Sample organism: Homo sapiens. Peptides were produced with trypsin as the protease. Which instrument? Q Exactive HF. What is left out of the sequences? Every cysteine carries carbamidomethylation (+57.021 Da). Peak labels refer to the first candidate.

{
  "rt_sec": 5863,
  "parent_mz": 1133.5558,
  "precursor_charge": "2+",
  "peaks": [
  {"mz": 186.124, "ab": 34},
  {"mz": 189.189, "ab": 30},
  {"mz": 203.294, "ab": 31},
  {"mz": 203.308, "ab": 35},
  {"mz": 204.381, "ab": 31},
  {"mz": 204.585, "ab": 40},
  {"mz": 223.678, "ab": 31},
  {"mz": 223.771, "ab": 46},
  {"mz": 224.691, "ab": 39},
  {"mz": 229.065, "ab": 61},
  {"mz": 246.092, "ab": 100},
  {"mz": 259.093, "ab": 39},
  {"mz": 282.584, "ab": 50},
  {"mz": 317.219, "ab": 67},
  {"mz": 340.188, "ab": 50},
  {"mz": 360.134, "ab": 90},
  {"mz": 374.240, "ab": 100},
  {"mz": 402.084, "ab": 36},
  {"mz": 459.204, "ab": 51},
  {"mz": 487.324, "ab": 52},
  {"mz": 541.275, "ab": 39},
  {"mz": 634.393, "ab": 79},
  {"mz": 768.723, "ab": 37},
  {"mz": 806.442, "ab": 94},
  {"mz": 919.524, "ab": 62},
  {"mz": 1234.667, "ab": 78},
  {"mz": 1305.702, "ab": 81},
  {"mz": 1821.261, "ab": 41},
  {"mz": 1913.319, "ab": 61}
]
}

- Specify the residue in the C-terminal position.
  Lysine, i.e. K.

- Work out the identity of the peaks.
  374.24: y4+; 246.09: b2+; 806.44: y8+; 360.13: b3+; 1305.70: y13+; 634.39: y6+; 1234.67: y12+; 317.22: y3+; 919.52: y9+; 229.07: b2-NH3+; 487.32: y5+; 459.20: b4+; 259.09: internal-EE

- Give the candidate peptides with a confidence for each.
  NMNVEEMLASEVLGDFLGAVK, 90%